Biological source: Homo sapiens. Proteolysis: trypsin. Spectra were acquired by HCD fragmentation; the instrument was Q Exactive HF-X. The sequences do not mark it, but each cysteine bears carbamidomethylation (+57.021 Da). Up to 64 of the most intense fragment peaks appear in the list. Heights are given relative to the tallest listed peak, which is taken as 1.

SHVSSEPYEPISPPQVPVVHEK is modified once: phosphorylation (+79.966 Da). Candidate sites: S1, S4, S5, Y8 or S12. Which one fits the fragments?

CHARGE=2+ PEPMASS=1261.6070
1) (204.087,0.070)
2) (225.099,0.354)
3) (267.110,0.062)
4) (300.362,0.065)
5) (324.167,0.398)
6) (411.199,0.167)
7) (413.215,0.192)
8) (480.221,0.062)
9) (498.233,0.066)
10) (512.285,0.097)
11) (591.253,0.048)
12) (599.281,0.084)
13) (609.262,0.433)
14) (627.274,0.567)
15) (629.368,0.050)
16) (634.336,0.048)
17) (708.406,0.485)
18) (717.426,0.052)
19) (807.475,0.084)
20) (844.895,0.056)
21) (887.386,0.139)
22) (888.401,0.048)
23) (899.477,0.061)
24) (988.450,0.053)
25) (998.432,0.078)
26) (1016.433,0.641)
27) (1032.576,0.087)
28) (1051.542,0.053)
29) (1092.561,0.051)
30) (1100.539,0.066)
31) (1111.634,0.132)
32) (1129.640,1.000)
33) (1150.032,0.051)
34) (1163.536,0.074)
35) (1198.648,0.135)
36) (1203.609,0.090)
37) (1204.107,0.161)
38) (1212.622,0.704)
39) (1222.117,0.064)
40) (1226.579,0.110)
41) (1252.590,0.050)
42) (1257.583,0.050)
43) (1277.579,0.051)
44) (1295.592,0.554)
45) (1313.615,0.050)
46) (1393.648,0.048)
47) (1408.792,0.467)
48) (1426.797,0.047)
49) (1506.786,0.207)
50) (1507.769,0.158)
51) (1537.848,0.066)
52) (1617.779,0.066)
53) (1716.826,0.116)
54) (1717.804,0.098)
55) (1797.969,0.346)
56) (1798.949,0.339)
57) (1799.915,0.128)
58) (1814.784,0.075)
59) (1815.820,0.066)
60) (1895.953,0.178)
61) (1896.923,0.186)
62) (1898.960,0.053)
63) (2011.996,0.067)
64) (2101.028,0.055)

On the basis of b8 at 887.386, b9 at 1016.433 and y13 at 1506.786, the site that fits is S12, not Y8. S12 fits b6 at 627.274, b9 at 1016.433 and y13 at 1506.786; the alternative, S5, fails to. S12 fits b6 at 627.274, b9 at 1016.433 and y13 at 1506.786; the alternative, S4, fails to. The peptide is SHVSSEPYEPIS[Phospho]PPQVPVVHEK, with the modification on S12.

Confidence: secure, 99%
Peak annotations: 413.215 [y3 +HEK]; 512.285 [y4 +V]; 708.406 [y6 +PV]; 807.475 [y7 +V]; 1032.576 [y9 +PQ]; 1129.640 [y10 +P]; 1506.786 [y13 +PIS[Phospho]]; 225.099 [b2 +SH]; 324.167 [b3 +V]; 411.199 [b4 +S]; 498.233 [b5 +S]; 627.274 [b6 +E]; 887.386 [b8 +PY]; 1016.433 [b9 +E]; 1226.579 [b11 +PI]; 1111.634 [y10-H2O]; 1408.792 [y13-H3PO4]; 1537.848 [y14-H3PO4]; 1797.969 [y16-H3PO4]; 899.477 [y16-H3PO4(2+)]; 480.221 [b5-H2O]; 609.262 [b6-H2O]; 998.432 [b9-H2O]; 1295.592 [b12-H3PO4]; 1716.826 [b16-H3PO4]; 599.281 [a6]; 1212.622 [parent-H3PO4(2+)]; 1252.590 [parent-H2O(2+)]; 267.110 [internal HE]